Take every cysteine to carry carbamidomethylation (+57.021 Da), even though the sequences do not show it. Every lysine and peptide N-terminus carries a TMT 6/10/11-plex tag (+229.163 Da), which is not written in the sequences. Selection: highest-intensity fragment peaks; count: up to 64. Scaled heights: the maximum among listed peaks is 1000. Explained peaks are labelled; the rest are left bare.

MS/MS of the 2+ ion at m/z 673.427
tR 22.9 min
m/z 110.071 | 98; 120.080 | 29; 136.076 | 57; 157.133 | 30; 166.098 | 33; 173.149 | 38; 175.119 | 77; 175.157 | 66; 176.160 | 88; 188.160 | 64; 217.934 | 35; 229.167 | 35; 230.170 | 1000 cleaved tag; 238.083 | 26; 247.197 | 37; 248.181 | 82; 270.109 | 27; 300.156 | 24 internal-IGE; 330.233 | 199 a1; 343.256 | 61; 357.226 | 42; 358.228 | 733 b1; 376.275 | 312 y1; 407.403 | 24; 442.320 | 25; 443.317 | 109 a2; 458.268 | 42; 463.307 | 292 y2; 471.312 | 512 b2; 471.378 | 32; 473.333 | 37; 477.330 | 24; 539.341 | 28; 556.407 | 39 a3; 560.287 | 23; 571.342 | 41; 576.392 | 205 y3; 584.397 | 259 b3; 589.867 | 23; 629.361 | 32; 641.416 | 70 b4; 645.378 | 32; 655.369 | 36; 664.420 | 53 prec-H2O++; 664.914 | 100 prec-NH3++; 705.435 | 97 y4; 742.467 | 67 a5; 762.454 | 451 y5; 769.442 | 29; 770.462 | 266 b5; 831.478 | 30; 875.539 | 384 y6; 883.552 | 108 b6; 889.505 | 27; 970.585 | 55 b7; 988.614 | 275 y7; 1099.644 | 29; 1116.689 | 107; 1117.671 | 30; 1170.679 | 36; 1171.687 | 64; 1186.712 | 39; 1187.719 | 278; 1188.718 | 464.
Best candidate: QIIGEISK
Confidence: firm
PTMs: only the fixed ones | Formula: C55[13C]8H110N12[15N]2O17 | Share of listed intensity explained: 70% | Bonds covered: 7 of 7 | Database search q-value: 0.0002 | Protein: Pre-mRNA-splicing factor ISY1 homolog (ISY1, F1P220) | Residues whose order the peaks leave open: none

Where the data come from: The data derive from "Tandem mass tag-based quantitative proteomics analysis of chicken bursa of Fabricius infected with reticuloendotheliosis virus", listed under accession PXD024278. The sample originates from Gallus gallus. Recorded for this sample: strain: specific-pathogen-free chicken; material: bursa of Fabricius; fraction: 5. Digestion: trypsin. Acquisition details: instrument Q Exactive Plus, fragmentation HCD.